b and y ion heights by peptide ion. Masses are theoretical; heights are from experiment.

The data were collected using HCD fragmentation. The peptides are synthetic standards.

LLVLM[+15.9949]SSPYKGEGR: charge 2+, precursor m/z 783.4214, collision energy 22
(175.119, 27) "y1"
(227.175, 55) "b2"
(232.140, 54) "y2"
(326.244, 47) "b3"
(418.204, 25) "y4"
(586.363, 18) "b5"
(620.803, 100) "y11 2+"
(670.337, 88) "y12 2+"
(726.879, 34) "y13 2+"
(760.427, 28) "b7"
(806.416, 69) "y7"
(893.448, 25) "y8"
(980.480, 63) "y9"
(1127.515, 53) "y10"
(1240.599, 28) "y11"
(1334.702, 30) "b12"

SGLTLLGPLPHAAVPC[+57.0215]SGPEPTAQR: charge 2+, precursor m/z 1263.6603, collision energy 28
(175.119, 10) "y1"
(303.178, 2) "y2"
(359.193, 5) "b4"
(374.215, 4) "y3"
(472.277, 15) "b5"
(572.315, 23) "y5"
(585.361, 12) "b6"
(642.382, 8) "b7"
(739.435, 3) "b8"
(798.410, 4) "y7"
(837.904, 16) "y16 2+"
(852.519, 15) "b9"
(855.432, 7) "y8"
(942.973, 36) "y18 2+"
(971.484, 66) "y19 2+"
(1028.026, 27) "y20 2+"
(1084.568, 12) "y21 2+"
(1086.631, 15) "b11"
(1102.495, 2) "y10"
(1135.092, 10) "y22 2+"
(1157.668, 17) "b12"
(1191.634, 3) "y23 2+"
(1199.547, 100) "y11"
(1228.705, 17) "b13"
(1298.616, 16) "y12"
(1327.773, 65) "b14"
(1369.653, 19) "y13"
(1440.690, 16) "y14"
(1577.749, 5) "y15"
(1671.889, 3) "b17"
(1674.802, 39) "y16"
(1728.910, 2) "b18"
(1884.938, 7) "y18"
(1941.960, 10) "y19"
(1955.005, 4) "b20"

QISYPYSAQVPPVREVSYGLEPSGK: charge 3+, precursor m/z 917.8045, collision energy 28
(147.113, 3) "y1"
(204.134, 5) "y2"
(242.150, 24) "b2"
(291.166, 2) "y3"
(329.182, 14) "b3"
(388.219, 71) "y4"
(492.245, 2) "b4"
(517.262, 8) "y5"
(687.367, 8) "y7"
(752.361, 2) "b6"
(759.402, 3) "y14 2+"
(807.928, 52) "y15 2+"
(857.462, 10) "y16 2+"
(858.441, 3) "b15 2+"
(921.491, 6) "y17 2+"
(937.463, 8) "y9"
(957.010, 12) "y18 2+"
(1000.526, 21) "y19 2+"
(1036.531, 3) "y10"
(1082.058, 11) "y20 2+"
(1130.584, 100) "y21 2+"
(1165.573, 3) "y11"
(1212.116, 8) "y22 2+"
(1255.632, 42) "y23 2+"
(1321.675, 2) "y12"
(1614.849, 21) "y15"

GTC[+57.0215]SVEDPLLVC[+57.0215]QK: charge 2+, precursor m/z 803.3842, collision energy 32
(147.113, 4) "y1"
(159.076, 6) "b2"
(275.171, 6) "y2"
(319.107, 6) "b3"
(406.139, 5) "b4"
(435.202, 75) "y3"
(505.208, 3) "b5"
(534.270, 44) "y4"
(634.250, 1) "b6"
(647.354, 24) "y5"
(724.350, 1) "y12 2+"
(760.439, 3) "y6"
(857.491, 100) "y7"
(959.414, 3) "b9"
(972.518, 33) "y8"
(1072.498, 3) "b10"
(1101.561, 55) "y9"
(1171.566, 2) "b11"
(1200.629, 16) "y10"
(1287.661, 17) "y11"

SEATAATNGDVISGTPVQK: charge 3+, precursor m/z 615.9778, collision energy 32
(147.113, 16) "y1"
(217.082, 100) "b2"
(275.171, 18) "y2"
(288.119, 30) "b3"
(389.167, 12) "b4"
(460.204, 9) "b5"
(471.293, 29) "y4"
(531.241, 11) "b6"
(607.822, 11) "y12 2+"
(629.362, 10) "y6"
(632.289, 9) "b7"
(716.394, 33) "y7"
(829.478, 13) "y8"
(918.380, 17) "b10"

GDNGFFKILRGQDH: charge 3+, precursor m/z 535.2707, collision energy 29
(156.077, 100) "y1"
(173.056, 30) "b2"
(271.104, 10) "y2"
(287.099, 8) "b3"
(306.646, 4) "y5 2+"
(344.120, 9) "b4"
(363.188, 10) "y6 2+"
(419.730, 30) "y7 2+"
(456.184, 10) "y4"
(483.778, 24) "y8 2+"
(557.312, 63) "y9 2+"
(603.325, 3) "b11 2+"
(612.285, 8) "y5"
(630.846, 42) "y10 2+"
(659.357, 77) "y11 2+"
(716.378, 53) "y12 2+"
(724.868, 24) "b13 2+"
(725.369, 35) "y6"
(773.892, 3) "y13 2+"
(838.453, 14) "y7"
(966.548, 4) "y8"
(1260.685, 3) "y10"

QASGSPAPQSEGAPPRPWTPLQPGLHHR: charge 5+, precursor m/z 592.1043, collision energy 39
(175.119, 34) "y1"
(200.103, 9) "b2"
(225.122, 6) "y3 2+"
(281.664, 3) "y4 2+"
(310.175, 4) "y5 2+"
(312.178, 18) "y2"
(344.156, 2) "b4"
(358.701, 30) "y6 2+"
(431.188, 22) "b5"
(449.237, 18) "y3"
(479.272, 3) "y8 2+"
(527.799, 3) "y9 2+"
(532.295, 3) "y13 3+"
(562.321, 7) "y4"
(599.278, 15) "b7"
(619.342, 20) "y5"
(716.395, 100) "y6"
(797.939, 7) "y13 2+"
(844.454, 11) "y7"
(846.466, 8) "y14 2+"
(894.992, 14) "y15 2+"
(930.511, 3) "y16 2+"
(957.538, 5) "y8"
(959.021, 12) "y17 2+"
(1054.590, 6) "y9"
(1067.059, 5) "y19 2+"

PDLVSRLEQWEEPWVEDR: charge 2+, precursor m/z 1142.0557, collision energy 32
(175.119, 24) "y1"
(213.087, 3) "b2"
(290.146, 12) "y2"
(326.171, 6) "b3"
(419.188, 4) "y3"
(518.257, 2) "y4"
(790.391, 2) "b13 2+"
(801.389, 23) "y6"
(910.499, 7) "b8"
(929.940, 3) "y14 2+"
(930.432, 9) "y7"
(1036.016, 100) "y16 2+"
(1038.558, 4) "b9"
(1059.474, 2) "y8"
(1093.529, 2) "y17 2+"
(1353.680, 8) "b11"
(1373.612, 6) "y10"
(1482.722, 19) "b12"
(1502.655, 3) "y11"
(1615.739, 4) "y12"
(1765.854, 1) "b14"
(1993.965, 6) "b16"

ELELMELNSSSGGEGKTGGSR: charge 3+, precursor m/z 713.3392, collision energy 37
(175.119, 27) "y1"
(243.134, 100) "b2"
(262.151, 8) "y2"
(319.172, 7) "y3"
(372.177, 47) "b3"
(376.194, 29) "y4"
(453.225, 12) "y10 2+"
(477.242, 48) "y5"
(485.261, 5) "b4"
(496.741, 19) "y11 2+"
(540.257, 23) "y12 2+"
(583.773, 30) "y13 2+"
(605.337, 9) "y6"
(616.301, 5) "b5"
(640.795, 36) "y14 2+"
(662.358, 50) "y7"
(697.337, 22) "y15 2+"
(761.858, 20) "y16 2+"
(791.401, 11) "y8"
(827.378, 14) "y17 2+"
(848.422, 23) "y9"
(905.444, 54) "y10"
(992.476, 59) "y11"
(1079.508, 43) "y12"
(1166.540, 47) "y13"
(1280.583, 35) "y14"
(1393.667, 6) "y15"

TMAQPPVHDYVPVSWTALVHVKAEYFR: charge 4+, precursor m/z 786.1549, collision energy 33
(175.119, 100) "y1"
(233.095, 86) "b2"
(304.133, 27) "b3"
(432.191, 7) "b4"
(485.251, 25) "y3"
(525.280, 31) "y8 2+"
(574.814, 11) "y9 2+"
(631.356, 9) "y10 2+"
(666.875, 22) "y11 2+"
(685.330, 31) "y5"
(717.399, 25) "y12 2+"
(725.365, 9) "b7"
(806.418, 7) "y20 3+"
(810.438, 23) "y13 2+"
(813.425, 65) "y6"
(843.442, 7) "b23 3+"
(853.954, 41) "y14 2+"
(903.489, 12) "y15 2+"
(904.143, 50) "y23 3+"
(912.494, 54) "y7"
(952.015, 25) "y16 2+"
(970.508, 15) "y25 3+"
(1001.549, 13) "y17 2+"
(1049.553, 92) "y8"
(1140.594, 15) "y19 2+"
(1148.621, 44) "y9"
(1239.583, 12) "b11"
(1261.705, 17) "y10"
(1332.742, 14) "y11"
(1355.711, 7) "y23 2+"
(1433.790, 9) "y12"
(1903.022, 10) "y16"

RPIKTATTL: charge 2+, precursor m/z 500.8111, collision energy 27
(132.102, 11) "y1"
(233.150, 81) "y2"
(254.161, 9) "b2"
(298.698, 2) "b5 2+"
(334.197, 11) "y3"
(367.245, 31) "b3"
(384.740, 39) "b7 2+"
(405.234, 2) "y4"
(422.761, 2) "y8 2+"
(435.264, 100) "b8 2+"
(495.340, 25) "b4"
(506.282, 4) "y5"
(596.388, 19) "b5"
(634.377, 7) "y6"
(667.425, 39) "b6"
(768.473, 48) "b7"
(844.514, 16) "y8"
(869.520, 4) "b8"